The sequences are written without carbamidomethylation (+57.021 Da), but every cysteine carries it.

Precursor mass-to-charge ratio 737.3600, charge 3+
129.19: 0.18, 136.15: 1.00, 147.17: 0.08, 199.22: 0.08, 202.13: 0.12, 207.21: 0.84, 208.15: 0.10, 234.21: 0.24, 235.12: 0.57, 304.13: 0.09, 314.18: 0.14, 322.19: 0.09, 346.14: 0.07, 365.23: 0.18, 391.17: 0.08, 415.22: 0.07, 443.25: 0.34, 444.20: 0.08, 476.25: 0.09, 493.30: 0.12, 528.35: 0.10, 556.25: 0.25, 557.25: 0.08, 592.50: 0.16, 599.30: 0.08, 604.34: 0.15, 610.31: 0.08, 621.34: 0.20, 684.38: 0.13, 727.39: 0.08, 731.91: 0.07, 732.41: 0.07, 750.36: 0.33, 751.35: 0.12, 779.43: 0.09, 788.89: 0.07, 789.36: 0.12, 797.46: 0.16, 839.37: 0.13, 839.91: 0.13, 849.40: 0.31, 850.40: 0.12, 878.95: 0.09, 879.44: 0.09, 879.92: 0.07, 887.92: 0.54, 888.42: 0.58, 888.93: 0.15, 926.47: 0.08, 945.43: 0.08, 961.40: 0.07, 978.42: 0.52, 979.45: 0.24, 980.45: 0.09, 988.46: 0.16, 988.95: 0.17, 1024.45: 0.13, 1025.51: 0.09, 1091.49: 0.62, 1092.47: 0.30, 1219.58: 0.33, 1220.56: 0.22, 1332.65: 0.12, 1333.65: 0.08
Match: YASNPTDELKIEVEQQMSK (firm, 99%)
Modifications: none; Formula: C94H152N24O35S; Calculated mass: 2209.0573 Da; Intensity explained: 71%; Bond coverage: 16 of 18; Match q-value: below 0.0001; Taxon: Trichodesmium erythraeum; Residues the ladder does not order: Y1-A2, D7-E8
Annotation: 147.17 = y1, 234.21 = y2, 365.23 = y3, 493.30 = y4, 621.34 = y5, 750.36 = y6, 849.40 = y7, 978.42 = y8, 1091.49 = y9, 1219.58 = y10, 610.31 = y10(2+), 1332.65 = y11, 789.36 = y13(2+), 839.91 = y14(2+), 888.42 = y15(2+), 592.50 = y15(3+), 945.43 = y16(2+), 988.46 = y17(2+), 235.12 = b2, 322.19 = b3, 129.19 = y1-H2O, 476.25 = y4-NH3, 604.34 = y5-NH3, 961.40 = y8-NH3, 878.95 = y15-H2O(2+), 304.13 = b3-H2O, 207.21 = a2, 1024.45 = y18(2+) or b18-NH3(2+), 136.15 = Imm-Y, 751.35 = y6 iso1, 850.40 = y7 iso1, 979.45 = y8 iso1, 1092.47 = y9 iso1, 1220.56 = y10 iso1, 1333.65 = y11 iso1

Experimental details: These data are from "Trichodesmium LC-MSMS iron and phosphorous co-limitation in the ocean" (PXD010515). organism=Trichodesmium erythraeum IMS101. Sample conditions: strain: IMS101. The protein sample was treated with trypsin for digestion. Instrument = Orbitrap Fusion. Fragment m/z values are accurate only to about 0.5.